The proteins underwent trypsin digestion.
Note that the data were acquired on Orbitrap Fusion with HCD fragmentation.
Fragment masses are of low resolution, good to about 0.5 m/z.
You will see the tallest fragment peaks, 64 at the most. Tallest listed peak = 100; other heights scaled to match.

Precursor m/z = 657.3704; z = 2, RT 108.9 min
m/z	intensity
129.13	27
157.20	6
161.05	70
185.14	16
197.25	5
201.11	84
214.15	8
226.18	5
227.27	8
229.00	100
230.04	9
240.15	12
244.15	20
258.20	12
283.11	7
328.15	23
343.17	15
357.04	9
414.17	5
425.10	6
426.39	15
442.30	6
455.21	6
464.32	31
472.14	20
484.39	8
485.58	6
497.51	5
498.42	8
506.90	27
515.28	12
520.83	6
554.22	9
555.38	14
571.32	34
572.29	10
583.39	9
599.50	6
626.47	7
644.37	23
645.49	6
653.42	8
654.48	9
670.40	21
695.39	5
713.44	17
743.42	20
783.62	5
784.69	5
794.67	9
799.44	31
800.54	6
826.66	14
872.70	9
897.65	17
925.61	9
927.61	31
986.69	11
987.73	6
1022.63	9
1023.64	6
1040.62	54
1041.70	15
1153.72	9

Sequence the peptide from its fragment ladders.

The precursor is at m/z 657.3704, its charge is 2+, and its neutral mass is 1312.726 Da.

Stepping through the y ions from the C-terminus, beginning from water plus a proton (19.018):
y2 161.05: +142.03 = possibly A + A
y ion 515.28: +354.23 = an unread stretch
y ion 644.37: +129.09 = E
y ion 743.42: +99.05 = V
y ion 986.69: +243.27 = a gap, perhaps D + K/Q, or E + N, or G + W, or R + S
The gap from the last y ion to the whole peptide (MH+) is 327.04, which corresponds to an unread stretch

We read the b series from the N-terminus, starting from a proton (1.007):
b2 229.00: +227.99 = a gap, perhaps D + L/I, or E + V, or M + P, or N + N
b3 328.15: +99.15 = V
b4 442.30: +114.15 = N
b5 571.32: +129.02 = E
b6 670.40: +99.08 = V
b7 799.44: +129.04 = E
b8 927.61: +128.17 = K/Q
b9 1040.62: +113.01 = L/I
b10 1153.72: +113.10 = L/I
Beyond the last b ion, up to the whole peptide (MH+, less water): 142.00 = possibly A + A

These singly charged ions give only part of the sequence: {227.99}VNEVE(K/Q)LL{142.03}. L is written for L/I.

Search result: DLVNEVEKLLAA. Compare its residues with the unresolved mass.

The gap of 227.99 is DL, calculated 228.111.
The gap of 142.03 is AA, calculated 142.074.
Whole peptide: calculated 1312.724 Da, measured 1312.726.

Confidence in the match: 0.99
Ions assigned: y2 (161.05) | y5 (515.28) | y6 (644.37) | y7 (743.42) | y9 (986.69) | b2 (229.00) | b3 (328.15) | b4 (442.30) | b5 (571.32) | b6 (670.40) | b7 (799.44) | b8 (927.61) | b8^2 (464.32) | b9 (1040.62) | b9^2 (520.83) | b10 (1153.72) | y5-NH3 (498.42) | y6-H2O (626.47) | b4-NH3 (425.10) | b5-NH3 (554.22) | b9-H2O (1022.63) | a2 (201.11) | a4 (414.17) | b5+i (572.29) | y6+i (645.49) | b7+i (800.54) | y9+i (987.73) | b9+i (1041.70)